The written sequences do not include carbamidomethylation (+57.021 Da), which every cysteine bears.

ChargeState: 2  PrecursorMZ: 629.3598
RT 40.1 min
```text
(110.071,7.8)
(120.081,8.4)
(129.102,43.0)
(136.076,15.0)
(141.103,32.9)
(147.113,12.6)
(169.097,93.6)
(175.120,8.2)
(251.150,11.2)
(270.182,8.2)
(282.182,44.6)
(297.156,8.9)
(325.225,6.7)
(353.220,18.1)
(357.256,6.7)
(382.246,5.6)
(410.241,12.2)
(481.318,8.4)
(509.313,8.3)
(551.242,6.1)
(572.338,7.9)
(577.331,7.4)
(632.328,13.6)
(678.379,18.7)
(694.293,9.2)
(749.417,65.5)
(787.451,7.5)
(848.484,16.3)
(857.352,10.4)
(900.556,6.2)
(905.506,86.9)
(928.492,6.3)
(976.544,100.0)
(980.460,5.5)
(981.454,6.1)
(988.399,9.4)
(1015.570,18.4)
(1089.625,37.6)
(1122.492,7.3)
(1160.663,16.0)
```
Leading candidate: PAIAGVATTTSLR
Confidence in the match: secure
Modifications: none | Chemical formula: C54H96N16O18 | Error: -3.0 ppm | Explained intensity: 70% | Backbone bonds with an ion: 9 of 12 | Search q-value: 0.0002 | Source protein: Nascent polypeptide-associated complex subunit alpha, muscle-specific form (Naca, P70670) | Protein positions: 550-562 | Protein's organism: Mus musculus | Residues whose order the peaks leave open: T9-L12
Marked peaks: 175.12 (y1) | 577.33 (y5) | 678.38 (y6) | 749.42 (y7) | 848.48 (y8) | 905.51 (y9) | 976.54 (y10) | 1089.63 (y11) | 1160.66 (y12) | 169.10 (b2) | 282.18 (b3) | 353.22 (b4) | 410.24 (b5) | 509.31 (b6) | 141.10 (a2) | 325.23 (a4) | 382.25 (a5)

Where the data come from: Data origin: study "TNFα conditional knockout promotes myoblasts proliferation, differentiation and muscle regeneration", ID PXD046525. Biological source: Mus musculus. Sample details: material: primary myoblasts; genotype: floxed control (Tnf flox); time: 2 days differentiation; extract: cytoplasmic protein fraction. The protease used was trypsin. Measured on Orbitrap Exploris 480 (HCD).